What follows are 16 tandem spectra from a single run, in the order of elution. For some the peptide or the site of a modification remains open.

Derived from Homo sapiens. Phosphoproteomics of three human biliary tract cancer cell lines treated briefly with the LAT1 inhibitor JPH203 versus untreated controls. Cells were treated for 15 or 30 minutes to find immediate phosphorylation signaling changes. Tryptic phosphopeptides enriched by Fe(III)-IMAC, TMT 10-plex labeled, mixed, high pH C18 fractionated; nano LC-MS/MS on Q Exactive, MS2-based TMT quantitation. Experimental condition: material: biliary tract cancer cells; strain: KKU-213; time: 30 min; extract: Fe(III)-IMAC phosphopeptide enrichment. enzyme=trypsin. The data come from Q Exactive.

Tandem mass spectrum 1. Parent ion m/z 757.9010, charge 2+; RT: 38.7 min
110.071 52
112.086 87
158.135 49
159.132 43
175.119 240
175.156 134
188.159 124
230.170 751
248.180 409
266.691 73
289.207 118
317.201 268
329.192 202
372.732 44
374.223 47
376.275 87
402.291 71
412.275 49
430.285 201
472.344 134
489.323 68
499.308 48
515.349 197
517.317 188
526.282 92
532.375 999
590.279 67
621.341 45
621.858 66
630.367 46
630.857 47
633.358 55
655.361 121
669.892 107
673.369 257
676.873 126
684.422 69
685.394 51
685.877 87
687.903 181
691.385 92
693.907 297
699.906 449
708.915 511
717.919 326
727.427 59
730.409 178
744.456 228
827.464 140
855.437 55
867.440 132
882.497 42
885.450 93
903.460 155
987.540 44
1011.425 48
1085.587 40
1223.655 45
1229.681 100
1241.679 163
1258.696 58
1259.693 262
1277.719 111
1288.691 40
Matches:
1) (tmt)-SLSSS(ph)PDK(tmt)R [85%]
2) (tmt)-SLSS(ph)SPDK(tmt)R [10%]
Order taken from the database: S4-S5, P6-D7
Assignments (top candidate):
- y1, 175.119
- y2, 532.375
- y4, 744.456
- y4++, 372.732
- b1, 317.201
- b2, 430.285
- b3, 517.317
- y2-NH3, 515.349
- y4-NH3, 727.427
- y7-H3PO4, 987.540
- b2-H2O, 412.275
- b3-H2O, 499.308
- b5-H3PO4, 673.369
- b7-H3PO4, 885.450
- b8-H3PO4++, 621.858
- a1, 289.207
- a2, 402.291
- a3, 489.323
- precursor-H3PO4++, 708.915
- imm R-NH3, 112.086
- intact tag, 230.170

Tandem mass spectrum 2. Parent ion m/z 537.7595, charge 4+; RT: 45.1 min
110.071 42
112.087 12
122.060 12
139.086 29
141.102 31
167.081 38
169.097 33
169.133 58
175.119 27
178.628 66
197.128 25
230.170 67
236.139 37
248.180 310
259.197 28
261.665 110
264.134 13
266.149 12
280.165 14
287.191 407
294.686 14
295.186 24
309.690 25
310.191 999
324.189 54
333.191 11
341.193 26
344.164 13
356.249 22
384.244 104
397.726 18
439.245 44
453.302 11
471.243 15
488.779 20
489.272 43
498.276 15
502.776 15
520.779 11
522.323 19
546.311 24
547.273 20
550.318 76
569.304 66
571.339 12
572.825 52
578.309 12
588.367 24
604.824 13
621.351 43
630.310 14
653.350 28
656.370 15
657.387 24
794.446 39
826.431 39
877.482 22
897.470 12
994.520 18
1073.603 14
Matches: not identified

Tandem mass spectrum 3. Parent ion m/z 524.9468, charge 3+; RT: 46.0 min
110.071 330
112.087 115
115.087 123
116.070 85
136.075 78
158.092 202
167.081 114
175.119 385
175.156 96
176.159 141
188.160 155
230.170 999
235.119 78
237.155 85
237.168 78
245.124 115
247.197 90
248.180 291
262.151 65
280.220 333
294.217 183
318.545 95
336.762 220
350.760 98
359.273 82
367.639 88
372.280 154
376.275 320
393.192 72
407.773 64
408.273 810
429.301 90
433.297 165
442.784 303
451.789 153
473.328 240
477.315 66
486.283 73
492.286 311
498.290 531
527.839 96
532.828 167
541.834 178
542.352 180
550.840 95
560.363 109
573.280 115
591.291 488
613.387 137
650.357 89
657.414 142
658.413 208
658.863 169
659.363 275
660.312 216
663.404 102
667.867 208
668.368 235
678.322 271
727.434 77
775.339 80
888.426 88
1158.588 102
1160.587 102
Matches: no reliable match

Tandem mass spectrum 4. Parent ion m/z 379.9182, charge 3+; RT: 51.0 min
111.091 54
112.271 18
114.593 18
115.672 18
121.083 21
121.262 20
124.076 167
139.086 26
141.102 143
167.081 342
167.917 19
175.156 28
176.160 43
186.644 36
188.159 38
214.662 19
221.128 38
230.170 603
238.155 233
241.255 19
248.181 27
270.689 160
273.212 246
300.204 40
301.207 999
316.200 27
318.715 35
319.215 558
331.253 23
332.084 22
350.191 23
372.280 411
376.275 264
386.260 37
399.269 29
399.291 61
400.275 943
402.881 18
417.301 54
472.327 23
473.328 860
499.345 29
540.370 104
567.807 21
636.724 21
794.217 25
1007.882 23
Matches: unidentified

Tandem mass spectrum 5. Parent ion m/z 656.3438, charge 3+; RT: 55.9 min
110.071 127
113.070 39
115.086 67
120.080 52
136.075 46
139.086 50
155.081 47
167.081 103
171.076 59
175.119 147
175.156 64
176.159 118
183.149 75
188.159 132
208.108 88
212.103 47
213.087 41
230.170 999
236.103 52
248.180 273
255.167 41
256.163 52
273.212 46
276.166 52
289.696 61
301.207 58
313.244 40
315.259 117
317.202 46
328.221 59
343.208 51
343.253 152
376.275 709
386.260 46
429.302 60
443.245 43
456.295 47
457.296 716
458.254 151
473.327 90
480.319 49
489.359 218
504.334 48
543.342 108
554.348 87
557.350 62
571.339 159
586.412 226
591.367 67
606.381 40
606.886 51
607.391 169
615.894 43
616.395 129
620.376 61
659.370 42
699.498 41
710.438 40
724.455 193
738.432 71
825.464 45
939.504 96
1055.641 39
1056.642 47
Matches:
1) (tmt)-INPPSSGGTSSS(ph)PIK(tmt) [75%]
2) (tmt)-INPPSSGGTSS(ph)SPIK(tmt) [10%]
3) (tmt)-INPPSSGGTS(ph)SSPIK(tmt) [5%]
Assignments (top candidate):
- y1, 376.275
- y2, 489.359
- y3, 586.412
- b1, 343.253
- b2, 457.296
- b3, 554.348
- b5, 738.432
- b6, 825.464
- b8, 939.504
- y4-H3PO4++, 328.221
- a1, 315.259
- a2, 429.302
- a5, 710.438
- intact tag, 230.170

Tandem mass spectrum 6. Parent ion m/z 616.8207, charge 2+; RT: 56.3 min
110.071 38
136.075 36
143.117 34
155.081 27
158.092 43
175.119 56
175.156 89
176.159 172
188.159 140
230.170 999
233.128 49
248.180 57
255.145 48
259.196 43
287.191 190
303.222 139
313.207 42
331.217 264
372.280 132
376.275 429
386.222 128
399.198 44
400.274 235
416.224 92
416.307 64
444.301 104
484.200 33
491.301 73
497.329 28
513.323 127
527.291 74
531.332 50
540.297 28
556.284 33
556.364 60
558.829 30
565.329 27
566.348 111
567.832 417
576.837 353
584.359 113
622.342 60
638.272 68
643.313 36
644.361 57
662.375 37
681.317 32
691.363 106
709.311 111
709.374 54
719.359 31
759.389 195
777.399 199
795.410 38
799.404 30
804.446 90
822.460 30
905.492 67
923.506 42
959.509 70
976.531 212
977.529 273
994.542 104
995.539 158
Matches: not identified

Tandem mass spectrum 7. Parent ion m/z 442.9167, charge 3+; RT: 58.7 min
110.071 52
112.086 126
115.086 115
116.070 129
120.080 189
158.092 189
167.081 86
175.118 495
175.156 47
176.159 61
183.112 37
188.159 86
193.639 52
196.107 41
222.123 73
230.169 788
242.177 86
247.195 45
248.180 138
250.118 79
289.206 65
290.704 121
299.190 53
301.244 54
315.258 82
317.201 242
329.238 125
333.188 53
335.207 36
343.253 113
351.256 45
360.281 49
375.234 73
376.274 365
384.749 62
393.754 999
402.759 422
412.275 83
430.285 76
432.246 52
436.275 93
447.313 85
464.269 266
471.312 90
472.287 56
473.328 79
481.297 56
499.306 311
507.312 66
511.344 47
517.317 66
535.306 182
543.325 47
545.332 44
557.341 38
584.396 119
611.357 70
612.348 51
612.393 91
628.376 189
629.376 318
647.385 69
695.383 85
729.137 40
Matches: none found

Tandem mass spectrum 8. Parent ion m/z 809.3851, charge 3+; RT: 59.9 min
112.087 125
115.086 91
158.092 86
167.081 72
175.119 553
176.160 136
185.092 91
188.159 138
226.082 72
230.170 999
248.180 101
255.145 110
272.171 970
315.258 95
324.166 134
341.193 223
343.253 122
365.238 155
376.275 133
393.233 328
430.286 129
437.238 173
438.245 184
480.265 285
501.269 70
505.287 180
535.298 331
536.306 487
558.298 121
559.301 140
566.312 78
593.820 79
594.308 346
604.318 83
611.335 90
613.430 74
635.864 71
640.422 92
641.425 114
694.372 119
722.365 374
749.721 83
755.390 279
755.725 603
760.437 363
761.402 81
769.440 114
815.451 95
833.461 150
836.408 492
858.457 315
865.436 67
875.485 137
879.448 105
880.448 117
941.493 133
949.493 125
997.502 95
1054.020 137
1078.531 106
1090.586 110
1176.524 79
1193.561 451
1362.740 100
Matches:
1) (tmt)-YSNQNLEDLM(ox)PSRPPS(ph)PR [99%]
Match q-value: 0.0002
Order taken from the database: L9-S16
Assignments:
- y1, 175.119
- y2, 272.171
- b1, 393.233
- b2, 480.265
- b3, 594.308
- b4, 722.365
- b5, 836.408
- b6, 949.493
- b7, 1078.531
- b8, 1193.561
- y1-NH3, 158.092
- y2-NH3, 255.145
- y3-H3PO4, 341.193
- y4-H3PO4, 438.245
- y5-H3PO4, 535.298
- y8-H3PO4, 875.485
- b8-NH3, 1176.524
- a1, 365.238
- a3, 566.312
- a4, 694.372
- int PS-H2O, 167.081
- int PS, 185.092
- imm R-NH3, 112.087
- intact tag, 230.170

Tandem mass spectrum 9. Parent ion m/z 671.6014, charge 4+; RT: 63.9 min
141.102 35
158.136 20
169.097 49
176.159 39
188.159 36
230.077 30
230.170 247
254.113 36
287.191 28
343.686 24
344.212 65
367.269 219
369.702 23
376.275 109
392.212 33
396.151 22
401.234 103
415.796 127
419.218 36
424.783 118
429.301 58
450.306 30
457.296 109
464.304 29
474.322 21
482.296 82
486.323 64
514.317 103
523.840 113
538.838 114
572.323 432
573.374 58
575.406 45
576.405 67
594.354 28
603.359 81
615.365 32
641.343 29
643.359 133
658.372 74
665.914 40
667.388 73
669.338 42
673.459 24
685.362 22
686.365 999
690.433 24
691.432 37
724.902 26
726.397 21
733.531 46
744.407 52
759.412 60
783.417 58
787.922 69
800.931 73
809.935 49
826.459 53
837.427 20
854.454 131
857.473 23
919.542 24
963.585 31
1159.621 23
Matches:
1) (tmt)-GGIDNPAITS(ph)DQELDDK(tmt)K(tmt) [90%]
2) (tmt)-GGIDNPAIT(ph)SDQELDDK(tmt)K(tmt) [10%]
Order taken from the database: I8-S10
Assignments (top candidate):
- y1, 376.275
- y2, 733.531
- y2++, 367.269
- y3++, 424.783
- y4, 963.585
- y4++, 482.296
- y5++, 538.838
- y6++, 603.359
- y7++, 667.388
- y8++, 724.902
- b1, 287.191
- b2, 344.212
- b3, 457.296
- b4, 572.323
- b5, 686.365
- b6, 783.417
- b7, 854.454
- y6-H2O++, 594.354
- y9-H3PO4++, 759.412
- y10-H3PO4++, 809.935
- b5-NH3, 669.338
- b7-NH3, 837.427
- a3, 429.301
- a5, 658.372
- a7, 826.459
- int PA-CO, 141.102
- int PA, 169.097
- int DN, 230.077
- intact tag, 230.170

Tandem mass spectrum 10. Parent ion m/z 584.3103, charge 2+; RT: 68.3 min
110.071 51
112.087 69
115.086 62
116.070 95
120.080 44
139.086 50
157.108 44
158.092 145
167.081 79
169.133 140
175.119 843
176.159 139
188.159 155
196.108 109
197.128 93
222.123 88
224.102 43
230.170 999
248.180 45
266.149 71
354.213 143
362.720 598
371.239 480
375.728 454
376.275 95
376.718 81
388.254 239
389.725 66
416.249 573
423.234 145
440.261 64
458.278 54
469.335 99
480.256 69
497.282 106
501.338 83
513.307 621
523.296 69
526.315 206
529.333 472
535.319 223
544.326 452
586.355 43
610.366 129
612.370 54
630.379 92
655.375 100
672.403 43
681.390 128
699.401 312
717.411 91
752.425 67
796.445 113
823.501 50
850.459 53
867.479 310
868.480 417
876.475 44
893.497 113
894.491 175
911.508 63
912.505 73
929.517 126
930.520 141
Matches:
1) (tmt)-WLTS(ph)PVR [98%]
Order taken from the database: P5-V6
Assignments:
- y1, 175.119
- y3, 371.239
- b1, 416.249
- b2, 529.333
- b3, 630.379
- y1-H2O, 157.108
- y1-NH3, 158.092
- y3-NH3, 354.213
- y4-H3PO4, 440.261
- b3-H2O, 612.370
- b4-H3PO4, 699.401
- a1, 388.254
- a2, 501.338
- precursor-H3PO4++, 535.319
- imm R-NH3, 112.087
- intact tag, 230.170

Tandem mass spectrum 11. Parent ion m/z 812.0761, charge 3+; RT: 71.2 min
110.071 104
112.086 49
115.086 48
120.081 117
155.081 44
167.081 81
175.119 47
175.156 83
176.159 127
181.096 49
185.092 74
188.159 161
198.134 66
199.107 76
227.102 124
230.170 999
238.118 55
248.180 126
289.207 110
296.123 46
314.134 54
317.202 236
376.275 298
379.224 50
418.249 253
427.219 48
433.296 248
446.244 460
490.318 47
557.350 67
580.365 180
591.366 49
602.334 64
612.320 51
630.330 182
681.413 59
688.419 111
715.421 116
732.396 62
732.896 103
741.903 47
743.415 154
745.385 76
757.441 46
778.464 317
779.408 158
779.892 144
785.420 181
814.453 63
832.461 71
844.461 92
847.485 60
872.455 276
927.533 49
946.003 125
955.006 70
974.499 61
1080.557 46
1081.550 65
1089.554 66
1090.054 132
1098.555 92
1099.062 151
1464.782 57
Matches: no confident match

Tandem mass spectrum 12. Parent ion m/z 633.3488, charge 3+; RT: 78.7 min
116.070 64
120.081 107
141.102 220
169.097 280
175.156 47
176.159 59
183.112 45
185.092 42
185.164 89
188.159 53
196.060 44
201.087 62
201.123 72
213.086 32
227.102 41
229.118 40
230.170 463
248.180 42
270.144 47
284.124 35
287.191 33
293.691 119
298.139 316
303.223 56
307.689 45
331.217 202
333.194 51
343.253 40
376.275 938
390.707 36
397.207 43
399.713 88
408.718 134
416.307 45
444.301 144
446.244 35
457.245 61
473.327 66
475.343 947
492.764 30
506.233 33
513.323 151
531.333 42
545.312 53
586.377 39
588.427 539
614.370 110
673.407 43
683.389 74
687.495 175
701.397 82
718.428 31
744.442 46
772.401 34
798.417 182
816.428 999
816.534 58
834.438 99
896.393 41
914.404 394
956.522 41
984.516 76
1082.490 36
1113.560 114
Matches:
1) (tmt)-TIST(ph)SDPAEVLVK(tmt) [70%]
2) (tmt)-TISTS(ph)DPAEVLVK(tmt) [15%]
3) (tmt)-TIS(ph)TSDPAEVLVK(tmt) [15%]
Assignments (top candidate):
- y1, 376.275
- y2, 475.343
- y3, 588.427
- y4, 687.495
- y5, 816.534
- b1, 331.217
- b2, 444.301
- b3, 531.333
- b6, 914.404
- b8, 1082.490
- b3-H2O, 513.323
- b4-H3PO4, 614.370
- b5-H3PO4, 701.397
- b6-H3PO4, 816.428
- b6-H2O, 896.393
- b8-H3PO4, 984.516
- b9-H3PO4, 1113.560
- a1, 303.223
- a2, 416.307
- int PA-CO, 141.102
- int PA, 169.097
- int IS-H2O, 183.112
- int DP-CO, 185.092
- int AE, 201.087
- int IS, 201.123
- int DP, 213.086
- int EV, 229.118
- int DPA, 284.124
- int PAE, 298.139
- int PAEV, 397.207
- intact tag, 230.170

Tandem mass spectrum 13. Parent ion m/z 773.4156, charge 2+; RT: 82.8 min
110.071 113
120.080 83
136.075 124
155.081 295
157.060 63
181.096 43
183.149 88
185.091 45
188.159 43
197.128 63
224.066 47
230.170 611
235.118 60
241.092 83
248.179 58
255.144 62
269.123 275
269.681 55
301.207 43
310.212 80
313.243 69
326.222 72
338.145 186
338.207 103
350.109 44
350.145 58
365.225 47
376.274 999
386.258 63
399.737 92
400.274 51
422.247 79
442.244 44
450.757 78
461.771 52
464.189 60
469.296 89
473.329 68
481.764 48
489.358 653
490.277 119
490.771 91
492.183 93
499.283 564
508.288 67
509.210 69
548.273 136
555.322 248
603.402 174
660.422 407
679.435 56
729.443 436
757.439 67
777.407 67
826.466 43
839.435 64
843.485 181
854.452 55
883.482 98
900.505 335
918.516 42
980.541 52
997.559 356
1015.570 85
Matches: no peptide assigned

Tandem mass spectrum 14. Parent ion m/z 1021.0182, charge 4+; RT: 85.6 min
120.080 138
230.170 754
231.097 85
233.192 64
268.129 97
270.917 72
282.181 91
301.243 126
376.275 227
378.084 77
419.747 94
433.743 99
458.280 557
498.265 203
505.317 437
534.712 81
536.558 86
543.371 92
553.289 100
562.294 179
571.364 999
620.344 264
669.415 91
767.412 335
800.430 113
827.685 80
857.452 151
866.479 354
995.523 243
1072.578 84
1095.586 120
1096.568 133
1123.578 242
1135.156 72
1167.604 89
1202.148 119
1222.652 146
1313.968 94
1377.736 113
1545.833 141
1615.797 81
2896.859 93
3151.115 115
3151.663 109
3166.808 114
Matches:
1) (tmt)-VELPS(ph)EEQVSGSQGPSEEK(tmt)PAPLATEVFDEK(tmt) [90%]
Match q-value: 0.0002
Order taken from the database: V1-E2, P4-K19, P20-A21, P22-L23
Assignments:
- y1, 376.275
- y2, 505.317
- y3, 620.344
- y4, 767.412
- y5, 866.479
- y5++, 433.743
- y6, 995.523
- y6++, 498.265
- y7, 1096.568
- y8, 1167.604
- y10, 1377.736
- y12, 1545.833
- b2, 458.280
- b3, 571.364
- y15-NH3++, 1072.578
- b8-H3PO4, 1123.578
- b9-H3PO4, 1222.652
- a1, 301.243
- a3, 543.371
- int TE, 231.097
- int APL, 282.181
- int PSEEK(tmt), 800.430
- imm F, 120.080
- intact tag, 230.170

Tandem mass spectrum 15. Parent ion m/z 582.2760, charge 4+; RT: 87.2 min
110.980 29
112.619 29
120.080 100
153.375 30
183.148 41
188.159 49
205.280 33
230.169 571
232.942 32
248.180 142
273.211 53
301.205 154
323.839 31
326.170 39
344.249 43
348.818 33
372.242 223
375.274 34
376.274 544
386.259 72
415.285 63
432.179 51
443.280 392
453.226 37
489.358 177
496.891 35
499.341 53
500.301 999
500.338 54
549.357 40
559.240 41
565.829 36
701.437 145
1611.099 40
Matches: no reliable match

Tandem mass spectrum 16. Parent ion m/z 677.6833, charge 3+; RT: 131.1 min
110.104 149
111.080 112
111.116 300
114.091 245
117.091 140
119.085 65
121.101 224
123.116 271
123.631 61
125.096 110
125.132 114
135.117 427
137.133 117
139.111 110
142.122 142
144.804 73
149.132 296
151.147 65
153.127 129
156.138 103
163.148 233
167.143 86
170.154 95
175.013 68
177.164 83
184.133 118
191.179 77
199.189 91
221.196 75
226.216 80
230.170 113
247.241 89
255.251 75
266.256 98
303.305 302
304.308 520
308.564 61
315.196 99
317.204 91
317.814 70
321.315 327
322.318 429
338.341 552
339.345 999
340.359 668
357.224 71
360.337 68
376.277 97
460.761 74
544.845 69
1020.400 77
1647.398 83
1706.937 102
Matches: unknown